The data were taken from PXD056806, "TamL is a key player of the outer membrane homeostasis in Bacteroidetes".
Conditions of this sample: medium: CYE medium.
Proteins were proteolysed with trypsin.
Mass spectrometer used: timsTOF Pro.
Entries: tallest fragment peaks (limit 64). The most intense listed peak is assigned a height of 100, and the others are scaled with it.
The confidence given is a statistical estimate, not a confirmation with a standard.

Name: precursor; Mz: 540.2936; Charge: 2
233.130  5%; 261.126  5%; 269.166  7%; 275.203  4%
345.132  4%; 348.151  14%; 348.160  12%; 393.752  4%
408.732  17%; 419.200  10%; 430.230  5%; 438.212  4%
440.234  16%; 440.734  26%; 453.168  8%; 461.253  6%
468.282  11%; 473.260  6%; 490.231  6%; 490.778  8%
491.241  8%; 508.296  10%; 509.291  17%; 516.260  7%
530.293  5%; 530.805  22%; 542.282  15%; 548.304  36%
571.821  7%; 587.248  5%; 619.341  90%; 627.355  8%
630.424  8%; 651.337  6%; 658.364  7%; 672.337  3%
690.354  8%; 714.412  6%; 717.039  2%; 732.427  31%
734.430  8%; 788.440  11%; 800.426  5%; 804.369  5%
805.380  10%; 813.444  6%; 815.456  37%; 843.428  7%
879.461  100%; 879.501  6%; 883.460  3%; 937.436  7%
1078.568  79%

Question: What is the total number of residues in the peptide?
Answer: Number of residues: 10.

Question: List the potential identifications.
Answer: {"TVM[+15.9949]IAGTDKK": "99%"}

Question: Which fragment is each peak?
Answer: 233.130 [internal M[+15.9949]I-28]; 261.126 [internal M[+15.9949]I]; 348.160 [b3]; 440.234 [y8(2+)]; 468.282 [b5-64]; 508.296 [parent-64(2+)]; 530.293 [y5-18]; 548.304 [y5]; 619.341 [y6]; 672.337 [b7-18]; 690.354 [b7]; 714.412 [y7-18]; 732.427 [y7]; 805.380 [b8]; 879.461 [y8]

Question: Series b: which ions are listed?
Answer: b3, b7 and b8.